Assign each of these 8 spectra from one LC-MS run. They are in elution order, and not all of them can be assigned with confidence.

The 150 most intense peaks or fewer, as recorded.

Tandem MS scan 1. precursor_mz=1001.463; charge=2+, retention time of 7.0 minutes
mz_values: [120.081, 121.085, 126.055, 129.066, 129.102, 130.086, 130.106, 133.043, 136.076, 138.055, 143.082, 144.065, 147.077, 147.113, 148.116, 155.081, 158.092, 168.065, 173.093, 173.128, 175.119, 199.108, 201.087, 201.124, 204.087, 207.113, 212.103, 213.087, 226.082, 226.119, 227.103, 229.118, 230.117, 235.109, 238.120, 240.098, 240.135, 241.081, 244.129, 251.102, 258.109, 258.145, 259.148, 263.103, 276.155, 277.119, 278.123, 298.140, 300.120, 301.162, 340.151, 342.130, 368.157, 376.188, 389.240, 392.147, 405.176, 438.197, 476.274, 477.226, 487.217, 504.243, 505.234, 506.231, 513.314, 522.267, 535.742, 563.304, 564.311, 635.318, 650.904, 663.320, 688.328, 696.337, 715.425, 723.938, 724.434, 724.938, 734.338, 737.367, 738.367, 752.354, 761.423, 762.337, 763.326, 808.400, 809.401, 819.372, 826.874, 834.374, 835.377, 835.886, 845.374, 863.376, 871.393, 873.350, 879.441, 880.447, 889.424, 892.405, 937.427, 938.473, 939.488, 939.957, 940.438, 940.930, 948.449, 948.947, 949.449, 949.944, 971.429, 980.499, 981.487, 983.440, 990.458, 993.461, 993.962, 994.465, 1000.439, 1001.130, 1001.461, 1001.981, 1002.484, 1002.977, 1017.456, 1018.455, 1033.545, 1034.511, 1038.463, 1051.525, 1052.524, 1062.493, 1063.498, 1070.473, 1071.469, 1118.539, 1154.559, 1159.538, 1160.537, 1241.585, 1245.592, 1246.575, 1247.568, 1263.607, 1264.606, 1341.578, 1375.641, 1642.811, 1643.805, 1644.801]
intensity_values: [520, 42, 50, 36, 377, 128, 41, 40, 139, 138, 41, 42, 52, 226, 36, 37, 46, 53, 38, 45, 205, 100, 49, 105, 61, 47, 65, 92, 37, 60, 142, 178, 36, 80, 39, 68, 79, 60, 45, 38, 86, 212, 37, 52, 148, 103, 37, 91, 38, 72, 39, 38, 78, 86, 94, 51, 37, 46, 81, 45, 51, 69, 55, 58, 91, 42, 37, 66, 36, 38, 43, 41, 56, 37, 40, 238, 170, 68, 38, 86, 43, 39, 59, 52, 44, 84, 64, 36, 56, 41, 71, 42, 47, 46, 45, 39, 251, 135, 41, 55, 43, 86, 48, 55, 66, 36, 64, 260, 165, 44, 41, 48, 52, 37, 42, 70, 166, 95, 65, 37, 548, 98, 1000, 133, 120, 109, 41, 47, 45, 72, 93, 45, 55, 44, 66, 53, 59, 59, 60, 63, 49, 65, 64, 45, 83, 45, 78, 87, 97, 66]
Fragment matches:
  147.113 y1 +K
  276.155 y2 +E
  389.240 y3 +L
  476.274 y4 +S
  563.304 y5 +S
  737.367 y7 +SS
  808.400 y8 +A
  229.118 b2 +LD
  376.188 b3 +F
  505.234 b4 +E
  762.337 b6 +QE
  129.102 y1-H2O
  130.086 y1-NH3
  258.145 y2-H2O
  487.217 b4-H2O
  201.124 a2
  734.338 a6
  1001.461 p^2
  392.147 internal DFE
  405.176 internal FEQ
  120.081 Imm-F
  121.085 Imm-F+i
  130.106 y1-H2O+i
  148.116 y1+i
  259.148 y2-H2O+i
  564.311 y5+i
  738.367 y7+i
  809.401 y8+i
Rank 1: LDFEQEMAMVASSSSLEK
Estimated confidence: 99%
Other possibilities: nothing close

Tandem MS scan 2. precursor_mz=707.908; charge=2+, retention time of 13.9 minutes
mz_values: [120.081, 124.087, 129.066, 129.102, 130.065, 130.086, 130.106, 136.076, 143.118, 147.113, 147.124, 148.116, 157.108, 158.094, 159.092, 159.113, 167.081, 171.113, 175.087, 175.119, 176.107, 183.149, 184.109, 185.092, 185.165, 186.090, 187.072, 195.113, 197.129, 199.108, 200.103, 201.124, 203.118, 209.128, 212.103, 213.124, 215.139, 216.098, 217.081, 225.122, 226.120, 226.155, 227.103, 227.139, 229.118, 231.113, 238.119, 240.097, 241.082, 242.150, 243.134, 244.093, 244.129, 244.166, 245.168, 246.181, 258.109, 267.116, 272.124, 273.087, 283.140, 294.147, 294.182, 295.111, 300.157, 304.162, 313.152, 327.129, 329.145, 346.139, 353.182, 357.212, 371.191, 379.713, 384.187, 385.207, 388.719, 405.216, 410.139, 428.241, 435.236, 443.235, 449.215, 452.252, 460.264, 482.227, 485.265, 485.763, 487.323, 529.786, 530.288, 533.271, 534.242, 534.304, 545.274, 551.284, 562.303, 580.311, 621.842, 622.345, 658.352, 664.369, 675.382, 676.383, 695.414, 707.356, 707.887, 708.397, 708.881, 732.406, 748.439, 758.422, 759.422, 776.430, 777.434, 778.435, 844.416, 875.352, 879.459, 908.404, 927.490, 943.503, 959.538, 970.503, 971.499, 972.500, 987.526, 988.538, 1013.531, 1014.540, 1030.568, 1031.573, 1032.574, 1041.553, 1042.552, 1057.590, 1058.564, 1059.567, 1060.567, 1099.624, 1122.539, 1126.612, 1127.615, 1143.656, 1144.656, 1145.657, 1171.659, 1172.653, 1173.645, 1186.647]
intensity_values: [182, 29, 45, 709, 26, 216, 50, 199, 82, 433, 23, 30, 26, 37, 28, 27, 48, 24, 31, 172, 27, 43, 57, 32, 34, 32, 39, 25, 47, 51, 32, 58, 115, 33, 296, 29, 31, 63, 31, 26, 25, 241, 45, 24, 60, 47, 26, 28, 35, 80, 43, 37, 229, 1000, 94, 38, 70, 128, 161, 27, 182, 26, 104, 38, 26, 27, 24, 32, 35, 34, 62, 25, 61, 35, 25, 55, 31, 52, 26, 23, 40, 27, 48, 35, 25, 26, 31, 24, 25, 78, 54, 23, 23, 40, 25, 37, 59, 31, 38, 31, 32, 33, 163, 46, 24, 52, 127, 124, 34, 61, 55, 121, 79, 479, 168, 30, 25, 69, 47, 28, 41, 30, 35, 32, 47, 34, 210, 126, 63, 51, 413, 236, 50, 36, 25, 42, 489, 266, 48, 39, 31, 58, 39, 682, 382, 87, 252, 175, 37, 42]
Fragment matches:
  147.113 y1 +K
  244.166 y2 +P
  449.215 b3 +RYE
  562.303 b4 +I
  675.382 b5 +L
  776.430 b6 +T
  388.719 b6^2
  987.526 b8 +PN
  1058.564 b9 +A
  529.786 b9^2
  1171.659 b10 +I
  129.102 y1-H2O
  130.086 y1-NH3
  226.155 y2-H2O
  227.139 y2-NH3
  545.274 b4-NH3
  658.352 b5-NH3
  758.422 b6-H2O
  379.713 b6-H2O^2
  428.241 b7-H2O^2
  970.503 b8-NH3
  485.265 b8-H2O^2
  534.304 a4
  748.439 a6
  959.538 a8
  1030.568 a9
  1143.656 a10
  283.140 internal PNA
  313.152 internal TPN
  384.187 internal TPNA
  136.076 Imm-Y
  130.106 y1-H2O+i
  148.116 y1+i
  245.168 y2+i
  485.763 b8-H2O^2+i
  530.288 b9^2+i
  676.383 b5+i
  759.422 b6-H2O+i
  777.434 b6+i
  778.435 b6+2i
  988.538 b8+i
  1031.573 a9+i
  1032.574 a9+2i
  1059.567 b9+i
  1060.567 b9+2i
  1144.656 a10+i
  1145.657 a10+2i
  1172.653 b10+i
Rank 1: RYEILTPNAIPK
Estimated confidence: 99%
Other possibilities: nothing close

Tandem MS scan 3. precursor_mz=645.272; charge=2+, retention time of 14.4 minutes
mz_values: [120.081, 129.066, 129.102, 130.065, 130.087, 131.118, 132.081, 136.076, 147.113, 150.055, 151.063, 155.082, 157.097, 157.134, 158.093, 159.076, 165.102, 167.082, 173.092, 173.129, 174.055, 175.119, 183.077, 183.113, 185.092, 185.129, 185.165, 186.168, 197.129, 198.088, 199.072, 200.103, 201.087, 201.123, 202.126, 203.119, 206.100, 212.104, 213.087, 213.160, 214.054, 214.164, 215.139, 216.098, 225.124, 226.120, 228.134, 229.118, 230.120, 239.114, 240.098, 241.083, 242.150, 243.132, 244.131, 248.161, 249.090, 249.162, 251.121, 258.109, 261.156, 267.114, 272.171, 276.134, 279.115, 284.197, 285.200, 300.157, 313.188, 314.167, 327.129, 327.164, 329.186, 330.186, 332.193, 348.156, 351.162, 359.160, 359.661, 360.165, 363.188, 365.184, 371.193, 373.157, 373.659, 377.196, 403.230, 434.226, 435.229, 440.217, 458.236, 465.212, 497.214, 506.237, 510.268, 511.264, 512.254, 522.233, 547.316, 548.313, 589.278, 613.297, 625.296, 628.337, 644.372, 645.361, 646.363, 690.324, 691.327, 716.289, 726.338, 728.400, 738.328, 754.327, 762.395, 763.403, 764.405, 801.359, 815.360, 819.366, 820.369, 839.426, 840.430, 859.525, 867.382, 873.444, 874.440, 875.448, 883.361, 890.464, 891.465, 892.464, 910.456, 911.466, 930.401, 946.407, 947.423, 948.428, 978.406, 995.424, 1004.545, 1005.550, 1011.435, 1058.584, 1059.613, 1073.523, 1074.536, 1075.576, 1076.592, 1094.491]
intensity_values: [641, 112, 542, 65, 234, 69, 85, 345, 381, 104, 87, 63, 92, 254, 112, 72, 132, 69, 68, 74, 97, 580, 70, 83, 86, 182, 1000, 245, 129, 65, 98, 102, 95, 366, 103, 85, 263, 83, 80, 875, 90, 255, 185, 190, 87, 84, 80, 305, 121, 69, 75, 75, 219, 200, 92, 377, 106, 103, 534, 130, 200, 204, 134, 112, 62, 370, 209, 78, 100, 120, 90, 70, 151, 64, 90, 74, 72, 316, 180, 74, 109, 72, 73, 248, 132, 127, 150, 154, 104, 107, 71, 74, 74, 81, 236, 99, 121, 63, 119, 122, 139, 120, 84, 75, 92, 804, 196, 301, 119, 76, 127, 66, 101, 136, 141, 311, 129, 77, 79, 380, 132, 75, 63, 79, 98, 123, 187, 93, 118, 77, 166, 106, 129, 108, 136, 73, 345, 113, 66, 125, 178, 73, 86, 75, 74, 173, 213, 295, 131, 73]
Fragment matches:
  175.119 y1 +R
  377.196 y3 +AM
  506.237 y4 +E
  754.327 y6 +TM[Oxidation]
  883.361 y7 +E
  1011.435 y8 +Q
  279.115 b2 +MF
  158.093 y1-NH3
  589.278 y5-CH4SO
  690.324 y6-CH4SO
  819.366 y7-CH4SO
  947.423 y8-CH4SO
  497.214 y8-H2O^2
  1094.491 y9-CH4SO
  251.121 a2
  120.081 Imm-F
  691.327 y6-CH4SO+i
  820.369 y7-CH4SO+i
  948.428 y8-CH4SO+i
Rank 1: MFQETM[Oxidation]EAMR
Estimated confidence: 50%
Other possibilities: M[Oxidation]FQETMEAMR (30%); another sequence or form (20%)

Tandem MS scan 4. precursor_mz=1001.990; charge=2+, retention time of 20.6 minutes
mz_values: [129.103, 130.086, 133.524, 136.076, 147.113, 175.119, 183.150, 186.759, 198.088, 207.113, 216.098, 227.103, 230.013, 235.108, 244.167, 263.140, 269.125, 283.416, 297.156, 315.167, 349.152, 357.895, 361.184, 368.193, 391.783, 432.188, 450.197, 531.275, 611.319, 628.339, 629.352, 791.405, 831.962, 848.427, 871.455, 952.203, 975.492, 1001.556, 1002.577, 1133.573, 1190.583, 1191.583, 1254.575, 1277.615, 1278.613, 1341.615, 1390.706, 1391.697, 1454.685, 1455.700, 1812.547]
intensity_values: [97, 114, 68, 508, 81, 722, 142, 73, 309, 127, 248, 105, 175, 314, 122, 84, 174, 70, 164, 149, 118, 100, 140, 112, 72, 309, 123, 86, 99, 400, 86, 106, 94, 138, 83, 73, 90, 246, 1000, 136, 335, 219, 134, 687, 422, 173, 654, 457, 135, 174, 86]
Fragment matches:
  175.119 y1 +R
  361.184 y3 +AD
  628.339 y6 +PGI
  791.405 y7 +Y
  1254.575 y12
  1341.615 y13 +S
  1454.685 y14 +L
  235.108 b2 +YA
  349.152 b3 +N
  450.197 b4 +T
  611.319 y6-NH3
  975.492 y9-CH4SO
  1190.583 y12-CH4SO
  1277.615 y13-CH4SO
  1390.706 y14-CH4SO
  432.188 b4-H2O
  207.113 a2
  198.088 internal GGT-H2O
  216.098 internal GGT
  297.156 internal NTV-H2O
  315.167 internal NTV
  136.076 Imm-Y
  1191.583 y12-CH4SO+i
  1278.613 y13-CH4SO+i
  1391.697 y14-CH4SO+i
  1455.700 y14+i
Rank 1: YANTVLSGGTTM[Oxidation]YPGIADR
Estimated confidence: 90%
Other possibilities: nothing close

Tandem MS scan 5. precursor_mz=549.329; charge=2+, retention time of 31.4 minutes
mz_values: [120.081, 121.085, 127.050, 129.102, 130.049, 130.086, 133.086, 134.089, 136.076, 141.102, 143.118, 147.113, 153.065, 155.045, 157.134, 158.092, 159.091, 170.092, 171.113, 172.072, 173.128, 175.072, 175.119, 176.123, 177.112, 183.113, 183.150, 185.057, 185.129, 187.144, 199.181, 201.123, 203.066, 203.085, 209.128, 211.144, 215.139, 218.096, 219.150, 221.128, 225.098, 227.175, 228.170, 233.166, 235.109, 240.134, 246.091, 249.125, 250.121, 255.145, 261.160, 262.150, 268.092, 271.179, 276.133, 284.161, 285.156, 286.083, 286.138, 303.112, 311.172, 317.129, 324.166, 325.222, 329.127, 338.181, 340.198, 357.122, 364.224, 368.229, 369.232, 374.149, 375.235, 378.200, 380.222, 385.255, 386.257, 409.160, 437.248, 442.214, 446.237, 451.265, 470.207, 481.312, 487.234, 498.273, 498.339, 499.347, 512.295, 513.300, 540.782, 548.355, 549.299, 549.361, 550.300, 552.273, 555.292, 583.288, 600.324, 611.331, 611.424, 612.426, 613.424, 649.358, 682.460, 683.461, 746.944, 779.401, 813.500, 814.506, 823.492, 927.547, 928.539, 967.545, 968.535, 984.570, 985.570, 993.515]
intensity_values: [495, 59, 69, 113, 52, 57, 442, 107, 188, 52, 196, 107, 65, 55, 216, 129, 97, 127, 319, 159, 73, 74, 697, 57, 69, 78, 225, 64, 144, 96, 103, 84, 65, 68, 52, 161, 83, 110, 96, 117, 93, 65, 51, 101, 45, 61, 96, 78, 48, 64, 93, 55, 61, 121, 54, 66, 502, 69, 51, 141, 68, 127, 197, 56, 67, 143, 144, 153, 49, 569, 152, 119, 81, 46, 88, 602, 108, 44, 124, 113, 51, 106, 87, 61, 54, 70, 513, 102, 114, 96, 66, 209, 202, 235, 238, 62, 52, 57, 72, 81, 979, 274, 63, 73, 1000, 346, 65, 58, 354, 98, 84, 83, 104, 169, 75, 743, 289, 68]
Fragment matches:
  175.119 y1 +R
  385.255 y3 +PI
  498.339 y4 +L
  611.424 y5 +L
  682.460 y6 +A
  813.500 y7 +M
  927.547 y8 +N
  984.570 y9 +G
  171.113 b2 +IG
  285.156 b3 +N
  487.234 b5 +MA
  600.324 b6 +L
  158.092 y1-NH3
  271.179 y2-NH3
  368.229 y3-NH3
  481.312 y4-NH3
  967.545 y9-NH3
  470.207 b5-NH3
  583.288 b6-NH3
  143.118 a2
  157.134 internal AL-CO
  172.072 internal GN
  183.150 internal LP-CO
  185.129 internal AL
  199.181 internal LL-CO
  203.085 internal MA
  211.144 internal LP
  218.096 internal NM-CO
  227.175 internal LL
  246.091 internal NM
  303.112 internal GNM
  317.129 internal NMA
  374.149 internal GNMA
  176.123 y1+i
  369.232 y3-NH3+i
  386.257 y3+i
  499.347 y4+i
  612.426 y5+i
  683.461 y6+i
  814.506 y7+i
  985.570 y9+i
Rank 1: IGNMALLPIR
Estimated confidence: 99%
Other possibilities: nothing close

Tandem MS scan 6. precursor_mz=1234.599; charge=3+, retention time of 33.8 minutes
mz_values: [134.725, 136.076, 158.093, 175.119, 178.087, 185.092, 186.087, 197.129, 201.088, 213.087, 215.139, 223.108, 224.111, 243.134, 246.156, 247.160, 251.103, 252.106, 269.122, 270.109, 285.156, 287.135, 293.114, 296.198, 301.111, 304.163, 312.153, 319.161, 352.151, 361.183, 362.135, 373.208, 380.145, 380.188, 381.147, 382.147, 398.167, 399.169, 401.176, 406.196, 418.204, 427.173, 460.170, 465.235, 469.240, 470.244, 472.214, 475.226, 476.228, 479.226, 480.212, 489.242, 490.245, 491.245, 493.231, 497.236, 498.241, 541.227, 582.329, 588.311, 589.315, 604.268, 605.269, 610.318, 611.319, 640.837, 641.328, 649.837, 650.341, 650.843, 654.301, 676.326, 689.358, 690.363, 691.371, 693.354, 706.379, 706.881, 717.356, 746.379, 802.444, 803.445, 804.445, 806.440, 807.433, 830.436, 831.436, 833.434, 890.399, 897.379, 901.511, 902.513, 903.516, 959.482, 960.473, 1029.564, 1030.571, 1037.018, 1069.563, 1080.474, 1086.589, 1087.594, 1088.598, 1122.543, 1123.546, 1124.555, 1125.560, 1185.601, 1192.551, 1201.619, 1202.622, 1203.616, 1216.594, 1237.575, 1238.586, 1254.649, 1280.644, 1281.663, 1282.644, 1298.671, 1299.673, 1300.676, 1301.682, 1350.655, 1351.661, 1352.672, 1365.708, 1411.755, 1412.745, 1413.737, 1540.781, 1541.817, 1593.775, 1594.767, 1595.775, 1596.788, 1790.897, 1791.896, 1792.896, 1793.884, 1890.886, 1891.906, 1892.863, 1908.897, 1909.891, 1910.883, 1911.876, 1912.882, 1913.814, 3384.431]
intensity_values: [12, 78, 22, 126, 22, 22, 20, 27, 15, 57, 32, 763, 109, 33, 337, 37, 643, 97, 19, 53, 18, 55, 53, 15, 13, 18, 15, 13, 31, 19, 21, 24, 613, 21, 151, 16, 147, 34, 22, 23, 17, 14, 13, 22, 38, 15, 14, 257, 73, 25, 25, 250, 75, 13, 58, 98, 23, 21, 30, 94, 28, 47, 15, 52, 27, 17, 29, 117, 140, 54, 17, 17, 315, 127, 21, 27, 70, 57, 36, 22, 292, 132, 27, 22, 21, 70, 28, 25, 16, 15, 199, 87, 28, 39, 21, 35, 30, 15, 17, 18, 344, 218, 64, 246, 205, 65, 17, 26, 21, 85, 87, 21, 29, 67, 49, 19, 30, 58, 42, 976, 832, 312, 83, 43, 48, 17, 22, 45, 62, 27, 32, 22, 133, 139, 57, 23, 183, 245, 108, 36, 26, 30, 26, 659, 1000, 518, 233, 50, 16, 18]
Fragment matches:
  175.119 y1 +R
  304.163 y2 +E
  418.204 y3 +N
  475.226 y4 +G
  588.311 y5 +I
  689.358 y6 +T
  802.444 y7 +I
  901.511 y8 +V
  1029.564 y9 +Q
  1086.589 y10 +G
  1201.619 y11 +D
  1298.671 y12 +P
  649.837 y12^2
  1411.755 y13 +L
  706.379 y13^2
  1790.897 y16 +SYE
  158.093 y1-NH3
  287.135 y2-NH3
  401.176 y3-NH3
  1069.563 y10-NH3
  640.837 y12-H2O^2
  641.328 y12-NH3^2
  270.109 internal PDG
  285.156 internal GQV
  362.135 internal SYE-H2O
  380.145 internal SYE
  398.167 internal PDGQ
  406.196 internal YEL
  493.231 internal SYEL
  497.236 internal PDGQV
  610.318 internal PDGQVI
  136.076 Imm-Y
  381.147 internal SYE+i
  399.169 internal PDGQ+i
  476.228 y4+i
  498.241 internal PDGQV+i
  589.315 y5+i
  611.319 internal PDGQVI+i
  650.341 y12^2+i
  650.843 y12^2+2i
  690.363 y6+i
  691.371 y6+2i
  706.881 y13^2+i
  803.445 y7+i
  804.445 y7+2i
  902.513 y8+i
  903.516 y8+2i
  1030.571 y9+i
  1087.594 y10+i
  1088.598 y10+2i
  1202.622 y11+i
  1203.616 y11+2i
  1299.673 y12+i
  1300.676 y12+2i
  1301.682 y12+3i
  1791.896 y16+i
  1792.896 y16+2i
  1793.884 y16+3i
Rank 1: LDFENEMATAASSSSLEKSYELPDGQVITIGNER
Estimated confidence: 90%
Other possibilities: nothing close

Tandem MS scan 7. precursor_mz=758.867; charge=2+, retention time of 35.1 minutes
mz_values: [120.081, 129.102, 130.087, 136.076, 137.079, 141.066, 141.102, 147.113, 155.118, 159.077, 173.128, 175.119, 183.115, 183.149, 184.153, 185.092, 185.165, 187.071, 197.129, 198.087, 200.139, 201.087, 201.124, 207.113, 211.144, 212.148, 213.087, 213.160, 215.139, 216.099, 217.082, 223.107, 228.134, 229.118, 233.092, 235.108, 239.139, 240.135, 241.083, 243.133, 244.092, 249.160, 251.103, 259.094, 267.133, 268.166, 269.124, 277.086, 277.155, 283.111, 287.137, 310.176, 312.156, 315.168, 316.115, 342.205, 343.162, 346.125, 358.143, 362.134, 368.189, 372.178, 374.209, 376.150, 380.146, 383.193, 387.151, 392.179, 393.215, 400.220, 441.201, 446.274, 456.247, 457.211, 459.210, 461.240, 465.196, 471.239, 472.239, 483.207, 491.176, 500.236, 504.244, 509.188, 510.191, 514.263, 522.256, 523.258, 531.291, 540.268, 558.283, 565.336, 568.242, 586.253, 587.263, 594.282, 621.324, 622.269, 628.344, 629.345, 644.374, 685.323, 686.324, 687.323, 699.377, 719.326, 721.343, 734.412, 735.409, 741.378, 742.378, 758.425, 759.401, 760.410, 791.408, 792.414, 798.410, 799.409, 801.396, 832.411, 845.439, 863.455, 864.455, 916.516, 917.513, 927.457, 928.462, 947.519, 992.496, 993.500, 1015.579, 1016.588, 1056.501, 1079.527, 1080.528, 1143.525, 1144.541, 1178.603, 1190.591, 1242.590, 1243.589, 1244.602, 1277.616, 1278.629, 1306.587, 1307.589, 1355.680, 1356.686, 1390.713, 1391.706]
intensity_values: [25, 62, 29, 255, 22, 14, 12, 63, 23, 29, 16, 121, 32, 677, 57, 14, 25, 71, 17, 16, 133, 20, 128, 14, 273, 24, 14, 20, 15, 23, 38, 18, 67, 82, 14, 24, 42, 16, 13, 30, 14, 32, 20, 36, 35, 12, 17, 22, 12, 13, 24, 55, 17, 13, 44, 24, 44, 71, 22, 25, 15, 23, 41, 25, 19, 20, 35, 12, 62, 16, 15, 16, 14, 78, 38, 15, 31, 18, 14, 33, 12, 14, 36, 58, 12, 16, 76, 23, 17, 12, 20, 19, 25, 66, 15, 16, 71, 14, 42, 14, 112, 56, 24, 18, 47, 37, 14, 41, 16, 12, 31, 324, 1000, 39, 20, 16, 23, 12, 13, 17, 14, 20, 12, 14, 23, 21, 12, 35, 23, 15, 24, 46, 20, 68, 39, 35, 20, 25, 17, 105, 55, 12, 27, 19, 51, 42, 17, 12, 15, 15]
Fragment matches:
  147.113 y1 +K
  310.176 y2 +Y
  457.211 y3 +M[Oxidation]
  586.253 y4 +E
  685.323 y5 +V
  798.410 y6 +I
  927.457 y7 +E
  1056.501 y8 +E
  1143.525 y9 +S
  1306.587 y10 +Y
  211.144 b2 +PI
  374.209 b3 +Y
  461.240 b4 +S
  719.326 b6 +EE
  832.411 b7 +I
  129.102 y1-H2O
  130.087 y1-NH3
  393.215 y3-CH4SO
  522.256 y4-CH4SO
  568.242 y4-H2O
  621.324 y5-CH4SO
  734.412 y6-CH4SO
  863.455 y7-CH4SO
  992.496 y8-CH4SO
  1079.527 y9-CH4SO
  1242.590 y10-CH4SO
  1355.680 y11-CH4SO
  183.149 a2
  342.205 internal EIV
  346.125 internal SEE
  362.134 internal YSE-H2O
  372.178 internal EEI
  380.146 internal YSE
  459.210 internal SEEI
  509.188 internal YSEE
  136.076 Imm-Y
  137.079 Imm-Y+i
  184.153 a2+i
  212.148 b2+i
  510.191 internal YSEE+i
  523.258 y4-CH4SO+i
  686.324 y5+i
  687.323 y5+2i
  735.409 y6-CH4SO+i
  799.409 y6+i
  864.455 y7-CH4SO+i
  928.462 y7+i
  993.500 y8-CH4SO+i
  1080.528 y9-CH4SO+i
  1243.589 y10-CH4SO+i
  1244.602 y10-CH4SO+2i
  1307.589 y10+i
  1356.686 y11-CH4SO+i
Rank 1: PIYSEEIVEM[Oxidation]YK
Estimated confidence: 99%
Other possibilities: nothing close

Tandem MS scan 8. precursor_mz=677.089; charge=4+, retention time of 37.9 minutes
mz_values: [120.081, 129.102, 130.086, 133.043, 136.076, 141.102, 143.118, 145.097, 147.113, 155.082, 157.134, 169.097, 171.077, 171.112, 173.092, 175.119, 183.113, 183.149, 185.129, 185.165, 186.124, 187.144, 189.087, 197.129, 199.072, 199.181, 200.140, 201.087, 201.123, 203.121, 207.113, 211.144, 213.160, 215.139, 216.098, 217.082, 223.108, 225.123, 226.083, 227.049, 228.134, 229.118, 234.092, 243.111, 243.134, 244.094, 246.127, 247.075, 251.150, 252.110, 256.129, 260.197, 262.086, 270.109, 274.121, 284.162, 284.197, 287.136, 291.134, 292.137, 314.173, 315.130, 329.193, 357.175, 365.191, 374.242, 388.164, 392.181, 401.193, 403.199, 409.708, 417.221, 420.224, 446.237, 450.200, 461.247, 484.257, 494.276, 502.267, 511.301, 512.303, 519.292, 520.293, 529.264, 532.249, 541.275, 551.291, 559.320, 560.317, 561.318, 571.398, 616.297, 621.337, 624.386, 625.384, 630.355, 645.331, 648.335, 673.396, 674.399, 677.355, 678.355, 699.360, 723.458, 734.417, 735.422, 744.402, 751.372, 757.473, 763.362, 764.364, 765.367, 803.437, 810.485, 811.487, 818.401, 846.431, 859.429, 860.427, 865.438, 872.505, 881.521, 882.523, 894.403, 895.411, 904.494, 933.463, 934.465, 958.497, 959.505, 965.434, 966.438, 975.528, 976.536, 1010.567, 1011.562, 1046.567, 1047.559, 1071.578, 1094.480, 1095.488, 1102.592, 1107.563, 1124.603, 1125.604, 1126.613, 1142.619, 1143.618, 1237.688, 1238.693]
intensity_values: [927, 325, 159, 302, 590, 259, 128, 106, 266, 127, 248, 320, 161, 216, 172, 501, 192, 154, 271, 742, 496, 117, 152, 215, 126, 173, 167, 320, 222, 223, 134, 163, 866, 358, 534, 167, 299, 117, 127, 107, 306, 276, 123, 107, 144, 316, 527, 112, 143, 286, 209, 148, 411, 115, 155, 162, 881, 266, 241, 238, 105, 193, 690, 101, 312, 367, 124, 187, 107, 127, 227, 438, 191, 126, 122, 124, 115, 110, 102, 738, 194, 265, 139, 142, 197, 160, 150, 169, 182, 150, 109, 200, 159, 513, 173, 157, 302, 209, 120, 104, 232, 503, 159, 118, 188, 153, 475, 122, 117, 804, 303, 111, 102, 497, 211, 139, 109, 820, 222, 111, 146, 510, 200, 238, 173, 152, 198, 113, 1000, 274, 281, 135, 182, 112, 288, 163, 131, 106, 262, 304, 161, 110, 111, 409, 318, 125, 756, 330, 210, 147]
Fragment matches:
  147.113 y1 +K
  260.197 y2 +L
  374.242 y3 +N
  511.301 y4 +H
  624.386 y5 +L
  723.458 y6 +V
  810.485 y7 +S
  881.521 y8 +A
  1010.567 y9 +E
  1124.603 y10 +N
  1237.688 y11 +L
  699.360 y12^2 +C[Carbamidomethyl]
  420.224 b3 +[Carbamidomethyl]-FSK
  519.292 b4 +V
  648.335 b5 +E
  763.362 b6 +D
  894.403 b7 +M
  965.434 b8 +A
  1094.480 b9 +E
  129.102 y1-H2O
  130.086 y1-NH3
  494.276 y4-NH3
  274.121 b2-H2O
  403.199 b3-NH3
  502.267 b4-NH3
  314.173 internal AEL
  315.130 internal NEA
  357.175 internal LNE
  365.191 internal LHN
  388.164 internal C[Carbamidomethyl]LN
  120.081 Imm-F
  133.043 Imm-C(cam)
  512.303 y4+i
  520.293 b4+i
  625.384 y5+i
  764.364 b6+i
  765.367 b6+2i
  811.487 y7+i
  882.523 y8+i
  895.411 b7+i
  966.438 b8+i
  1011.562 y9+i
  1095.488 b9+i
  1125.604 y10+i
  1126.613 y10+2i
  1238.693 y11+i
Rank 1: [Carbamidomethyl]-FSKVEDMAELTC[Carbamidomethyl]LNEASVLHNLK
Estimated confidence: 50%
Other possibilities: FSK[Carbamidomethyl]VEDMAELTC[Carbamidomethyl]LNEASVLHNLK (20%); another sequence or form (30%)

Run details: Material from Homo sapiens was analysed. The sample: strain: MDA-MB-468; material: cell lysate; extract: anti-Flag immunopurification, on-bead digest. Protease: trypsin. Acquisition: HCD on Q Exactive Plus.